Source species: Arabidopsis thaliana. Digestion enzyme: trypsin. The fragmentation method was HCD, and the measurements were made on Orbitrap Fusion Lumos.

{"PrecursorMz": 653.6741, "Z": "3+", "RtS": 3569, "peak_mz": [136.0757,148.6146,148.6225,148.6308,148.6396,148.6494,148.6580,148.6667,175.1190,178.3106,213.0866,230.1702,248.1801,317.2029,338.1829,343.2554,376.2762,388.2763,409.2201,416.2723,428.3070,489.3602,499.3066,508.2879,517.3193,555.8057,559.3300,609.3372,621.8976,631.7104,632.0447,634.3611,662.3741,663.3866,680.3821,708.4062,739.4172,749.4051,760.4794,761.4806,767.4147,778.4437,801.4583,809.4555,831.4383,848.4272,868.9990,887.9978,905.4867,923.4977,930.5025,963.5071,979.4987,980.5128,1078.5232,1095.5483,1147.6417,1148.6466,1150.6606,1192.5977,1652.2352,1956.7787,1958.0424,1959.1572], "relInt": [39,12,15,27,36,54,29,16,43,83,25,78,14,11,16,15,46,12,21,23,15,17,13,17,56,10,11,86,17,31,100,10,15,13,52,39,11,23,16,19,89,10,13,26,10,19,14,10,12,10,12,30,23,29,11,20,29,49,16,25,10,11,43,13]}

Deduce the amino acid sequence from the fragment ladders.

The precursor appears at m/z 653.6741 with charge 3+; its neutral mass is 1958.000 Da.

y series from the C-terminal end, starting value H2O + H+ (19.018):
y1 175.1190: +156.1012 = R
y2 338.1829: +163.0639 = Y
y3 409.2201: +71.0372 = A
y4 508.2879: +99.0678 = V
y5 609.3372: +101.0493 = T
y6 708.4062: +99.0690 = V
y7 809.4555: +101.0493 = T
y8 923.4977: +114.0422 = N
y9 980.5128: +57.0151 = G
y10 1095.5483: +115.0355 = D
y11 1192.5977: +97.0494 = P
The whole peptide (MH+) lies 766.41 above the last y ion, matching an unread stretch

Take a proton (1.007) as the start and read the b series from the N-terminus:
b1 317.2029: +316.1956 = S with the terminal +229.16
b2 416.2723: +99.0694 = V
b3 517.3193: +101.0470 = T
b4 680.3821: +163.0628 = Y
b5 767.4147: +87.0326 = S
b7 979.4987: +212.0840 = a mass that would fit D + P

The matched sequence, [+229.1629]-SVTYSPDGNTVTVAYR, has a theoretical mass of 1957.995 Da.

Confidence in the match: 0.99
What each peak is:
b5 767.41
y5 609.34
intact tag 230.17
b3 517.32
b4 680.38
y1 175.12
y6 708.41
Y immonium 136.08
y9 980.51
y7 809.46
internal PD 213.09
y11 1192.60
b7 979.50
b5-H2O 749.41
b2 416.27
y3 409.22
y10 1095.55
y4 508.29
y2 338.18
b4-H2O 662.37
b3-H2O 499.31
y8-H2O 905.49
a2 388.28
b1 317.20
a5 739.42
y10-NH3 1078.52
y8 923.50